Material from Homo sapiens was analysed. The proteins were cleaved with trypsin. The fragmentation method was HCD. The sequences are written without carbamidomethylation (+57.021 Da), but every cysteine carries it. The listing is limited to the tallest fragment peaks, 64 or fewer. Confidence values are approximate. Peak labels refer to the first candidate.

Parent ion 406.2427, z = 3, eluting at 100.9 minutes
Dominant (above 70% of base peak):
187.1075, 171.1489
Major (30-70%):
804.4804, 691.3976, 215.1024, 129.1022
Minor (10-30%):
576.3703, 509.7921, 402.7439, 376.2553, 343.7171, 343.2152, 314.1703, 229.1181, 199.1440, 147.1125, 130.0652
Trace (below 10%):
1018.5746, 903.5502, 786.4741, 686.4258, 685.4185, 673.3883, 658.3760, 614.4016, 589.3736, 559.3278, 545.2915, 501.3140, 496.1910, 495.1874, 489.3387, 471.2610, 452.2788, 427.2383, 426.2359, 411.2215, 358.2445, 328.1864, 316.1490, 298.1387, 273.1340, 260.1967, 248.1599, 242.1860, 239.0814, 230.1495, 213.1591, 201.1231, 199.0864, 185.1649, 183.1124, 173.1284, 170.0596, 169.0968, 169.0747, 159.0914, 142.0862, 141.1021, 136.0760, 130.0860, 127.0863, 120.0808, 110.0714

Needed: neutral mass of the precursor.
1215.706 Da [(m/z − 1.00728) × 3].

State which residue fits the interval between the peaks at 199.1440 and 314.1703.
The distance between the peaks is 115.0263, which fits the residue mass of aspartate (D), 115.0269.

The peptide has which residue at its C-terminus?
Lysine [K].

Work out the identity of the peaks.
y1 +K = 147.1125 | y2 +T = 248.1599 | y3 +K = 376.2553 | y4 +I = 489.3387 | y5 +S = 576.3703 | y6 +D = 691.3976 | y7 +L = 804.4804 | y7^2 = 402.7439 | y8 +V = 903.5502 | y8^2 = 452.2788 | y9 +D = 1018.5746 | y9^2 = 509.7921 | y10^2 +V = 559.3278 | b2 +VV = 199.1440 | b3 +D = 314.1703 | y1-H2O = 129.1022 | y1-NH3 = 130.0860 | y2-H2O = 230.1495 | y3-H2O = 358.2445 | y6-H2O = 673.3883 | y7-H2O = 786.4741 | a2 = 171.1489 | internal SI-CO = 173.1284 | internal SI-H2O = 183.1124 | internal VL-CO = 185.1649 | internal VD-CO = 187.1075 | internal SI = 201.1231 | internal VL = 213.1591 | internal VD = 215.1024 | internal LD = 229.1181 | internal IK = 242.1860 | internal LDS-H2O = 298.1387 | internal LDS = 316.1490 | internal DVL = 328.1864

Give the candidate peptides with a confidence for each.
VVDVLDSIKTK [99%]